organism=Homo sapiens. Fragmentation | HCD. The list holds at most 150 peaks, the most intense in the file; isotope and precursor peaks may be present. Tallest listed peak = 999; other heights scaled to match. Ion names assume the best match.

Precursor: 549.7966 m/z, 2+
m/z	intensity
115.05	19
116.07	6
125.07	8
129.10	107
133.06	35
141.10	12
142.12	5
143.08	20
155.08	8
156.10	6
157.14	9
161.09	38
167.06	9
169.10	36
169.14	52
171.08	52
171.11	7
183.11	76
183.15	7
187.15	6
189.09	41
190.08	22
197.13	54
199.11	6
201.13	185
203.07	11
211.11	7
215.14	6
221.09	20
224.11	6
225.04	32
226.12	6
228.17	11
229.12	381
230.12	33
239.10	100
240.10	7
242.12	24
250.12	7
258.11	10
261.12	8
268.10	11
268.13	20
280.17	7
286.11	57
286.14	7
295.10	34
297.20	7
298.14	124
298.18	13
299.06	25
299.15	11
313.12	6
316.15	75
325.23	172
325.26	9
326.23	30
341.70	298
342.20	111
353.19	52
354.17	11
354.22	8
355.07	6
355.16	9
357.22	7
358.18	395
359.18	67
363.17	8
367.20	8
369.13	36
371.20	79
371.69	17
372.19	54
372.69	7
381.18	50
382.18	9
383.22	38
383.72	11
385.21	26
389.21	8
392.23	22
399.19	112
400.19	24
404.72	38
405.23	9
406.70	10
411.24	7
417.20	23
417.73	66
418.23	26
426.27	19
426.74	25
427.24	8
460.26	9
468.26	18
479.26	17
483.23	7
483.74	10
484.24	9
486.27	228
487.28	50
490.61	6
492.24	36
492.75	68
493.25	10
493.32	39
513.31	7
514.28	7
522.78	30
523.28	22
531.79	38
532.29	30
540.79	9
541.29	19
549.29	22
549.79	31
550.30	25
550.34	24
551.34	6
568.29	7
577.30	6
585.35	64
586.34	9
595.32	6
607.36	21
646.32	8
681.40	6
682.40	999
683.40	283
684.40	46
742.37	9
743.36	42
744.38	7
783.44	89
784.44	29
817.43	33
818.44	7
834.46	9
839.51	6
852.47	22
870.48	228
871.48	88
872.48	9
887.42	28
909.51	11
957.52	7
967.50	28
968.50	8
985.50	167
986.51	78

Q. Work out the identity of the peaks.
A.
133.06 → y2
190.08 → y3
261.12 → y4
358.18 → y5
486.27 → y6
585.35 → y7
682.40 → y8
341.70 → y8++
783.44 → y9
392.23 → y9++
870.48 → y10
985.50 → y11
229.12 → b2
316.15 → b3
417.20 → b4
909.51 → b9
115.05 → y2-H2O
383.22 → y9-H2O++
852.47 → y10-H2O
426.74 → y10-H2O++
967.50 → y11-H2O
211.11 → b2-H2O
298.14 → b3-H2O
399.19 → b4-H2O
595.32 → b6-H2O
201.13 → a2
540.79 → prec-H2O++
141.10 → int. PA-CO
161.09 → int. ST-CO
169.10 → int. PA
169.14 → int. PV-CO
171.08 → int. ST-H2O
171.11 → int. TP-CO
189.09 → int. ST
197.13 → int. PV
199.11 → int. TP
203.07 → int. DS
226.12 → int. PAG
228.17 → int. VK
297.20 → int. KPA
325.23 → int. PVK
354.22 → int. KPAG
385.21 → int. STPV
426.27 → int. TPVK
493.32 → int. PVKPA
550.34 → int. PVKPAG
230.12 → b2 isotope
299.15 → b3-H2O isotope
326.23 → int. PVK isotope
342.20 → y8++ isotope
359.18 → y5 isotope
383.72 → y9-H2O++ isotope
400.19 → b4-H2O isotope
427.24 → y10-H2O++ isotope
487.28 → y6 isotope
551.34 → int. PVKPAG isotope
586.34 → y7 isotope
683.40 → y8 isotope
684.40 → y8 2nd isotope
784.44 → y9 isotope
871.48 → y10 isotope
872.48 → y10 2nd isotope
968.50 → y11-H2O isotope
986.51 → y11 isotope

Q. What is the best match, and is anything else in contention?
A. IDSTPVKPAGGG - 0.99

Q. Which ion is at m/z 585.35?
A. At m/z 585.35: y7, corresponding to the last 7 residues (VKPAGGG), charge 1+.

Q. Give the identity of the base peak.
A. The ion y8 accounts for m/z 682.40: the last 8 residues (PVKPAGGG), charge 1+.

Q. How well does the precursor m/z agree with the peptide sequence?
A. m/z calculated: 549.7931. Resulting error: +6.3 ppm.